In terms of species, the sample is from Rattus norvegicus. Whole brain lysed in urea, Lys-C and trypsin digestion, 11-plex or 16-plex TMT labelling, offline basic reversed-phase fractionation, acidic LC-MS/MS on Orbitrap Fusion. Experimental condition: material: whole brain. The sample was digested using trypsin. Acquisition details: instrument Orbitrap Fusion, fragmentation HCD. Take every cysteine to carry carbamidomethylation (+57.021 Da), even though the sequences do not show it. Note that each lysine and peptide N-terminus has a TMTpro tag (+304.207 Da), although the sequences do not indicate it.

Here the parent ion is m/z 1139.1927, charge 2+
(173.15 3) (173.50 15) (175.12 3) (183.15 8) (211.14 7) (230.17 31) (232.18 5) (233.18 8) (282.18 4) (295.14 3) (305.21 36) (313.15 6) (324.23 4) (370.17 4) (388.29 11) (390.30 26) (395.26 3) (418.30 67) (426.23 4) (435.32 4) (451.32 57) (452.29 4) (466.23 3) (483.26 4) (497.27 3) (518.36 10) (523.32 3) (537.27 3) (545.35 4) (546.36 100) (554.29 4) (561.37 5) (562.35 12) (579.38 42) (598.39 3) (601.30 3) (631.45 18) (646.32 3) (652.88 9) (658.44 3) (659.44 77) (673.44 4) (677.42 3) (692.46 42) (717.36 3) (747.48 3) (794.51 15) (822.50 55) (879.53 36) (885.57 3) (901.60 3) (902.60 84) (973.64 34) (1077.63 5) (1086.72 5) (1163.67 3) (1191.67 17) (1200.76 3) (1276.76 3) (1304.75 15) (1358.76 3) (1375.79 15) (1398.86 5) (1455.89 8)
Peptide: LQLYGPTNIAPIIQK
Reliability: 0.99
Competing matches: none found
Molecular formula: C94[13C]14H179N21[15N]4O27 | Mass error: -2.0 ppm | Explained intensity: 86% | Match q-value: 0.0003 | Protein: Copine 4 (Cpne4, A0ABK0LVU1) | Protein positions: 423-437 | Protein's organism: Rattus norvegicus | Measured neutral mass: 2276.371 Da | Order not fixed by the main ion series: P6-T7, P11-I12
Peak assignments:
mz,ion
183.15,PI-CO internal
211.14,PI internal
282.18,IAP internal
295.14,PTN-H2O internal
305.21,cleaved tag
313.15,PTN internal
324.23,PII internal
370.17,GPTN internal
390.30,a1
395.26,IAPI internal
418.30,b1
426.23,PTNI internal
451.32,y1
452.29,PIIQ internal
497.27,PTNIA internal
518.36,a2
546.36,b2
561.37,y2-H2O
562.35,y2-NH3
579.38,y2
631.45,a3
659.44,b3
692.46,y3
794.51,a4
822.50,b4
879.53,b5
885.57,y5-NH3
902.60,y5
973.64,y6
1077.63,b7
1086.72,y7
1163.67,a8
1191.67,b8
1200.76,y8
1276.76,a9
1304.75,b9
1358.76,b10-NH3
1375.79,b10
1398.86,y10
1455.89,y11